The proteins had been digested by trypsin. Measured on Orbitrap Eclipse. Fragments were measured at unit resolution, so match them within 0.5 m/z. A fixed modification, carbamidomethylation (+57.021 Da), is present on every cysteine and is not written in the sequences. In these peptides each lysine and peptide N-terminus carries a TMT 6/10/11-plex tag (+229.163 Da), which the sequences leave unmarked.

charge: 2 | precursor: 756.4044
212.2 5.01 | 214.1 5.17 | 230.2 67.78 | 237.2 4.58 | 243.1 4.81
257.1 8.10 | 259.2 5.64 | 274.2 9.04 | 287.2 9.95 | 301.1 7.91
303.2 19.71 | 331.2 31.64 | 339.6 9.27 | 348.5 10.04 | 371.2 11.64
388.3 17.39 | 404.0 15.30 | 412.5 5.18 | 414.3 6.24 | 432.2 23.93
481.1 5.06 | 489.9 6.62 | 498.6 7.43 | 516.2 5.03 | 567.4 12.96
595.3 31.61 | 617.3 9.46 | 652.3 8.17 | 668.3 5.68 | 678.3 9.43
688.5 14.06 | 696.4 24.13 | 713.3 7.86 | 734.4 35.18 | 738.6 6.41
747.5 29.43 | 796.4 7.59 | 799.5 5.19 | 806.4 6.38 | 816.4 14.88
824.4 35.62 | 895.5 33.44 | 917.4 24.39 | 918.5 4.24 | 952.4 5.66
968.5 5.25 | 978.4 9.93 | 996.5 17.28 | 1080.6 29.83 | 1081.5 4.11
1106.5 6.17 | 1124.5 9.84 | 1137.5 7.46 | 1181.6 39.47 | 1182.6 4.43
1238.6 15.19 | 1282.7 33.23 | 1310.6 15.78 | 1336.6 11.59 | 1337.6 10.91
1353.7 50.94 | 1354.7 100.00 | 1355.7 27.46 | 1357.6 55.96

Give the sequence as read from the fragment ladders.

With m/z 756.4044 and charge 2+, the precursor has a neutral mass of 1510.794 Da.

y series read C-terminus first; origin at water plus a proton (19.018):
y2 274.2: +255.2 = a gap consistent with R + V
y3 388.3: +114.1 = N
y4 516.2: +127.9 = Q
y5 617.3: +101.1 = T
y6 688.5: +71.2 = A
y7 816.4: +127.9 = Q
y8 917.4: +101.0 = T
y9 1080.6: +163.2 = Y
y10 1181.6: +101.0 = T
Last y -> MH+ (whole peptide): 330.2 = T with the terminal +229.16

b series, reading in from the N-terminus, initial value a proton (1.007):
b1 331.2: +330.2 = T with the terminal +229.16
b2 432.2: +101.0 = T
b3 595.3: +163.1 = Y
b4 696.4: +101.1 = T
b5 824.4: +128.0 = Q
b6 895.5: +71.1 = A
b7 996.5: +101.0 = T
b8 1124.5: +128.0 = Q
b9 1238.6: +114.1 = N
Gap from the last b ion to MH+ - H2O: 255.2 = a gap consistent with R + V

Reading, N- to C-terminus: TTYTQATQN<255.2> (unresolved stretches are given as masses).

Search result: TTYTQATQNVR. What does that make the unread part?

255.2: VR, 255.170 by calculation
The whole peptide comes to 1510.794 Da, against 1510.794 measured.

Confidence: 0.99
Peak assignments: 1181.6: y10, 824.4: b5, 895.5: b6, 331.2: b1, 595.3: b3, 1080.6: y9, 747.5: parent-H2O^2+, 917.4: y8, 696.4: b4, 432.2: b2, 303.2: a1, 388.3: y3, 996.5: b7, 1238.6: b9, 816.4: y7, 688.5: y6, 567.4: a3, 371.2: y3-NH3, 978.4: b7-H2O, 1124.5: b8, 617.3: y5, 678.3: b4-H2O, 274.2: y2, 257.1: y2-NH3, 796.4: a5, 806.4: b5-H2O, 414.3: b2-H2O, 1106.5: b8-H2O, 668.3: a4, 968.5: a7, 799.5: y7-NH3, 516.2: y4, 1182.6: y10 13C, 918.5: y8 13C, 1081.5: y9 13C